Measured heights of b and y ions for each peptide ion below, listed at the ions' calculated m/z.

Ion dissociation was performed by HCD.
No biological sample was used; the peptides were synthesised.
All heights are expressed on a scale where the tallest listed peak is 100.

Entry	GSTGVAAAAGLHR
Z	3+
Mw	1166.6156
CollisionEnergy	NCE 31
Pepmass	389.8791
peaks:
145.061[11] b2
156.593[6] y2²⁺
175.119[74] y1
213.135[14] y3²⁺
241.645[13] y4²⁺
277.164[44] y5²⁺
312.682[24] y6²⁺
348.201[36] y7²⁺
383.720[36] y8²⁺
425.262[25] y3
433.254[8] y9²⁺
461.764[7] y10²⁺
482.283[94] y4
497.259[1] b12²⁺
512.288[14] y11²⁺
544.273[6] b7
553.320[100] y5
624.358[54] y6
695.395[40] y7
766.432[20] y8

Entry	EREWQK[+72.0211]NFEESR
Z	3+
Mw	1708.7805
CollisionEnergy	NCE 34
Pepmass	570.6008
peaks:
175.119[42] y1
262.151[55] y2
286.151[12] b2
301.140[8] b4²⁺
334.156[5] y5²⁺
391.194[62] y3
415.194[16] b3
465.227[11] b6²⁺
520.236[77] y4
522.249[6] b7²⁺
555.265[5] y8²⁺
595.783[4] b8²⁺
601.273[32] b4
667.305[84] y5
729.331[91] b5
781.348[100] y6
790.876[2] y11²⁺
929.448[22] b6
981.464[37] y7
1043.490[23] b7
1190.559[2] b8

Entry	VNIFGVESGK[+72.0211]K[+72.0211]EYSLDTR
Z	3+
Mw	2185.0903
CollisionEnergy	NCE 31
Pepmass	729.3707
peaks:
175.119[100] y1
196.100[3] y3²⁺
214.119[96] b2
276.167[93] y2
296.158[5] y5²⁺
327.203[34] b3
377.690[7] y6²⁺
391.194[25] y3
504.278[13] y4
531.293[19] b5
542.269[21] y8²⁺
552.290[9] b10²⁺
591.310[32] y5
630.361[16] b6
642.328[9] y9²⁺
652.348[3] b11²⁺
670.838[5] y10²⁺
714.354[15] y11²⁺
716.870[5] b12²⁺
754.373[87] y6
828.410[2] y13²⁺
846.436[2] b8
883.416[64] y7
898.459[12] b15²⁺
930.455[7] y15²⁺
1083.532[45] y8
1103.573[1] b10
1340.669[3] y10
1427.701[3] y11
1432.732[2] b12
1712.834[2] y14

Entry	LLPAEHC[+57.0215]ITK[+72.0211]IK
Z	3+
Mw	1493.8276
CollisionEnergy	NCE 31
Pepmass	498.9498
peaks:
147.113[100] y1
227.175[60] b2
260.197[19] y2
281.184[1] y4²⁺
331.187[3] b6²⁺
395.265[1] b4
460.313[17] y3
467.744[2] b8²⁺
518.268[6] b9²⁺
561.361[30] y4
661.367[2] b6
674.445[24] y5
821.397[1] b7

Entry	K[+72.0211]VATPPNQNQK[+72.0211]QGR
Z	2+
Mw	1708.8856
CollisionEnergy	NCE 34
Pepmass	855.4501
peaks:
175.119[13] y1
232.140[4] y2
300.192[24] b2
360.199[3] y3
371.229[27] b3
472.277[8] b4
560.315[5] y4
571.289[12] y9²⁺
619.815[73] y10²⁺
688.374[3] y5
802.417[7] y6
930.475[7] y7
1044.518[6] y8
1141.571[27] y9
1238.624[100] y10
1339.671[20] y11
1410.708[25] y12

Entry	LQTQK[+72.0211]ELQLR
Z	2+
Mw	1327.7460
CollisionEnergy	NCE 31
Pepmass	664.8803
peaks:
175.119[22] y1
242.150[53] b2
288.203[15] y2
336.190[1] b5²⁺
343.198[10] b3
416.262[16] y3
429.756[2] y6²⁺
471.256[1] b4
493.785[4] y7²⁺
529.346[19] y4
544.309[3] y8²⁺
608.338[2] y9²⁺
658.388[33] y5
671.372[2] b5
800.415[1] b6
858.504[32] y6
913.499[1] b7
986.563[26] y7
1087.611[100] y8
1154.642[1] b9
1215.669[2] y9

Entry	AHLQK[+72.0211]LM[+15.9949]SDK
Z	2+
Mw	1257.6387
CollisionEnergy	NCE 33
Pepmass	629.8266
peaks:
147.113[10] y1
209.103[100] b2
262.140[6] y2
322.187[30] b3
349.172[9] y3
450.246[7] b4
496.207[10] y4
525.779[1] y8²⁺
594.308[22] y9²⁺
609.291[9] y5
650.362[9] b5
763.446[9] b6
809.407[10] y6
910.482[2] b7
937.466[15] y7
997.514[1] b8
1050.550[39] y8
1112.541[2] b9

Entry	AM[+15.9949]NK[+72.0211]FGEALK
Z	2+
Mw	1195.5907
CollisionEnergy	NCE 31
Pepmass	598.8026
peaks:
147.113[68] y1
219.080[60] b2
259.153[3] y5²⁺
260.197[25] y2
331.234[30] y3
333.123[27] b3
432.745[1] y7²⁺
460.277[12] y4
517.298[48] y5
533.239[34] b4
563.284[21] y9²⁺
664.366[87] y6
864.483[31] y7
866.371[2] b7
937.408[3] b8
978.525[100] y8
1050.492[1] b9

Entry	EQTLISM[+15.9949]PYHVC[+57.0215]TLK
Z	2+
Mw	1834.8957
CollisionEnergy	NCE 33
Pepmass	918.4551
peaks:
147.113[62] y1
258.108[68] b2
359.156[74] b3
361.245[75] y3
472.240[34] b4
1079.508[100] b9